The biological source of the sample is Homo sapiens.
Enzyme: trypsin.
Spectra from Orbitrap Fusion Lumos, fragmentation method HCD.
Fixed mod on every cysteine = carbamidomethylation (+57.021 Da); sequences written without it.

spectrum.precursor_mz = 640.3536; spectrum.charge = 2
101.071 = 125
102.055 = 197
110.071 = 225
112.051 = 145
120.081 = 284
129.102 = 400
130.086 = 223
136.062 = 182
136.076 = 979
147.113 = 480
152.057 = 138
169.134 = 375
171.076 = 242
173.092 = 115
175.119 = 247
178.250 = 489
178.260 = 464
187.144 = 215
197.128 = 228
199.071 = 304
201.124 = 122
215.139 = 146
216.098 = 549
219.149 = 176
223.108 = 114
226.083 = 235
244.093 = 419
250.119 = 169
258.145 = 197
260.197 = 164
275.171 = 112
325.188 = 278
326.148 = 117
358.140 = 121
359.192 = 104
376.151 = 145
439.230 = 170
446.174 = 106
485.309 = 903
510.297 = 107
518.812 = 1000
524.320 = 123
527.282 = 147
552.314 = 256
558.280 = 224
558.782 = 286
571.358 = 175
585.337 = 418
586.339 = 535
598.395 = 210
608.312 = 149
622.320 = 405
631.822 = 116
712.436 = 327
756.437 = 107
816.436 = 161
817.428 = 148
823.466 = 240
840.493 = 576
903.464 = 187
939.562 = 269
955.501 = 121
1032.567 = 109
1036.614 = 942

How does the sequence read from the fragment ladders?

The precursor appears at m/z 640.3536 with charge 2+; its neutral mass is 1278.693 Da.

For the y series, read from the C-terminus and start from water plus a proton (19.018):
y1 147.113: +128.095 = K
y2 275.171: +128.058 = Q
y4 485.309: +210.138 = a gap that could be L/I + P
y5 598.395: +113.086 = L/I
y6 712.436: +114.041 = N
y7 840.493: +128.057 = Q
y8 939.562: +99.069 = V
y9 1036.614: +97.052 = P
From the final y ion to the whole peptide (MH+): 243.09 = a gap that could be D + Q, or E + N, or G + W

Partial sequence: [243.09]PVQNL[210.138]QK. L = Leu or Ile.

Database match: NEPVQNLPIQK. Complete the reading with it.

243.09 Da is NE, whose residues add up to 243.086.
210.138 Da is PI, whose residues add up to 210.137.
Its calculated mass is 1278.693 Da, and the precursor gives 1278.693.

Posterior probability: 0.99
Annotation: 101.071: imm Q | 102.055: imm E | 129.102: y1-H2O | 130.086: y1-NH3 | 147.113: y1 | 216.098: a2 | 226.083: b2-H2O | 244.093: b2 | 258.145: y2-NH3 | 275.171: y2 | 325.188: int PVQ | 439.230: int PVQN | 485.309: y4 | 510.297: y9-NH3^2 | 518.812: y9^2 | 552.314: int PVQNL | 598.395: y5 | 712.436: y6 | 823.466: y7-NH3 | 840.493: y7 | 939.562: y8 | 1036.614: y9